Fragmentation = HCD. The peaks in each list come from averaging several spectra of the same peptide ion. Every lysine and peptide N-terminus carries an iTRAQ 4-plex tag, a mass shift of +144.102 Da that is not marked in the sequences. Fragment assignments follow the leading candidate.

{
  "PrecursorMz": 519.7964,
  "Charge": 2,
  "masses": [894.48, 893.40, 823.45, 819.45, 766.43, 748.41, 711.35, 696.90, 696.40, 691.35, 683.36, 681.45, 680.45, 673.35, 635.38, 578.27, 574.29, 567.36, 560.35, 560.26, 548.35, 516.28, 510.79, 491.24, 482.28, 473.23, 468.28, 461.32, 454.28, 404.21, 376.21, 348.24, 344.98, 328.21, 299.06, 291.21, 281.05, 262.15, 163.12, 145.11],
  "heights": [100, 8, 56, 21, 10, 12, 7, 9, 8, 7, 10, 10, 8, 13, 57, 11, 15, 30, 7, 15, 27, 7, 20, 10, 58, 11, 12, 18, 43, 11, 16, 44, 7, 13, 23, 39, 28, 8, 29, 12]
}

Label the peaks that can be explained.
348.24 is y2 +KG; 461.32 is y3 +L; 548.35 is y4 +S; 635.38 is y5 +S; 766.43 is y6 +M; 823.45 is y7 +G; 404.21 is b3 +AGM; 491.24 is b4 +S; 578.27 is b5 +S; 691.35 is b6 +L; 482.28 is b7++ +K; 748.41 is y6-H2O; 473.23 is b4-H2O; 560.26 is b5-H2O; 673.35 is b6-H2O; 376.21 is a3; 510.79 is p-H2O++; 560.35 is internal-SSLK; 145.11 is cleaved tag

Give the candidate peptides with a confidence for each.
AGMSSLKG
ID confidence: 99%

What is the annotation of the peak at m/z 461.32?
The ion observed at m/z 461.32 is y3. It represents the last 3 residues (LKG), charge 1+.

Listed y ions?
y2, y3, y4, y5, y6 and y7.